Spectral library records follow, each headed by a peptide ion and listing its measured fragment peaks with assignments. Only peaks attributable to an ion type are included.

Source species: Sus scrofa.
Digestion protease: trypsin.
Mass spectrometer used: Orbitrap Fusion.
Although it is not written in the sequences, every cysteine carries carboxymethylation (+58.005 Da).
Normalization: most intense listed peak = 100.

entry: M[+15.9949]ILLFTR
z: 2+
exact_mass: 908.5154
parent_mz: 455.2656
|peak|Mass|rel_int|Ion|
|---:|---:|---:|---:|
|1|120.081|100|F immonium|
|2|158.094|2|y1-NH3|
|3|175.120|14|y1|
|4|197.130|3|b2-CH4SO|
|5|199.182|4|IL-CO internal|
|6|227.177|4|IL internal|
|7|233.133|47|a2|
|8|233.166|44|LF-CO internal|
|9|249.125|3|FT internal|
|10|259.142|7|y2-NH3|
|11|261.129|9|b2|
|12|261.161|7|LF internal|
|13|276.170|7|y2|
|14|310.216|5|b3-CH4SO|
|15|374.214|9|b3|
|16|406.213|6|y3-NH3|
|17|423.240|17|y3|
|18|446.266|47|precursor-H2O^2|
|19|519.299|2|y4-NH3|
|20|536.326|35|y4|
|21|649.412|56|y5|
|22|762.496|7|y6|
Confidence: 99%